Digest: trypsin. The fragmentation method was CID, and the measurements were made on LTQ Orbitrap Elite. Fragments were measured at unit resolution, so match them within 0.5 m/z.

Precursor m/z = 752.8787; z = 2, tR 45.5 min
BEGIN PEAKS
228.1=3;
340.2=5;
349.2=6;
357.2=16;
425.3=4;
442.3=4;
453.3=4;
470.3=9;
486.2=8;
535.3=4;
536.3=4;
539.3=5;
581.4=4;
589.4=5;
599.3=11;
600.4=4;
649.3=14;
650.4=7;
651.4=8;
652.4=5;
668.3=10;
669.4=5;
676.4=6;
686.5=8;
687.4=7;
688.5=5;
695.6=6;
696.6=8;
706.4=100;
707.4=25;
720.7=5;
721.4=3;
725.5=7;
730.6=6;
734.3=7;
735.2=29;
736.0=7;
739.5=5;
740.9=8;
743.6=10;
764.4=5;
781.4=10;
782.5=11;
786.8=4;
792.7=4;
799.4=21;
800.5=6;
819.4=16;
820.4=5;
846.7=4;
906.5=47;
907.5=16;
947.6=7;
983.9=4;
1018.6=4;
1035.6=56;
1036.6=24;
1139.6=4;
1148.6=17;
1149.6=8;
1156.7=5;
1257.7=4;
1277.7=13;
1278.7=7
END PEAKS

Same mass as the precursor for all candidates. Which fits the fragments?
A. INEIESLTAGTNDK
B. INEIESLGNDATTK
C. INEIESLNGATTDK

Answer: B (INEIESLGNDATTK).

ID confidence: confident, 99%
Matched peaks: {"b2": 228.1, "b3-NH3": 340.2, "y3": 349.2, "b3": 357.2, "a4": 442.3, "b4-NH3": 453.3, "b4": 470.3, "y5": 535.3, "b5-H2O": 581.4, "b5": 599.3, "b5 isotope": 600.4, "y6": 649.3, "y6 isotope": 650.4, "b6-H2O": 668.3, "b6": 686.5, "y7": 706.4, "y7 isotope": 707.4, "b7-H2O": 781.4, "b7-NH3": 782.5, "b7": 799.4, "b7 isotope": 800.5, "y8": 819.4, "y8 isotope": 820.4, "y9": 906.5, "y9 isotope": 907.5, "y10-NH3": 1018.6, "y10": 1035.6, "y10 isotope": 1036.6, "b11-NH3": 1139.6, "y11": 1148.6, "y11 isotope": 1149.6, "b11": 1156.7, "b12": 1257.7, "y12": 1277.7, "y12 isotope": 1278.7}